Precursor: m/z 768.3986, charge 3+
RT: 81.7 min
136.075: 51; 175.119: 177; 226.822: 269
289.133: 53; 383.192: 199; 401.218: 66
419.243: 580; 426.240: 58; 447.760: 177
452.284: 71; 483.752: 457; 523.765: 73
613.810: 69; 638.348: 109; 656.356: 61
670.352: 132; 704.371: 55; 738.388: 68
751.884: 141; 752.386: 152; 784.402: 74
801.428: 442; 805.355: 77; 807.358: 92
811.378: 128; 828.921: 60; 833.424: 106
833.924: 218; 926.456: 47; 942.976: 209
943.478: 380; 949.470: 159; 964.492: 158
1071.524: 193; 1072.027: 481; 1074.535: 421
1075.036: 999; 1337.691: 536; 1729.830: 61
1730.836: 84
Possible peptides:
* [+304.2071]-FGEGRDPYLYPGLDIMR | 99%
Precursor mass error: -0.0 ppm; Bond coverage: 11 of 16; Neutral mass: 2302.174 Da; Residues whose order the peaks leave open: G2-E3, G4-R5, P7-Y8, L13-D14, I15-M16
Peaks accounted for: 136.075 imm Y, 175.119 y1, 289.133 y2-NH3, 383.192 internal-PGLD, 401.218 y7^2, 419.243 y3, 426.240 b5^2, 452.284 b1, 483.752 b6^2, 523.765 b7-NH3^2, 613.810 b8^2, 638.348 b3, 670.352 b9^2, 704.371 y6, 751.884 b10^2, 752.386 b10^2 iso1, 784.402 y7-NH3, 801.428 y7, 828.921 b12^2, 833.424 y14^2, 926.456 y16^2, 942.976 b14^2, 943.478 b14^2 iso1, 949.470 b6-NH3, 964.492 y8, 1337.691 y11

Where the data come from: The digesting enzyme was trypsin. For these measurements the instrument was Orbitrap Fusion Lumos.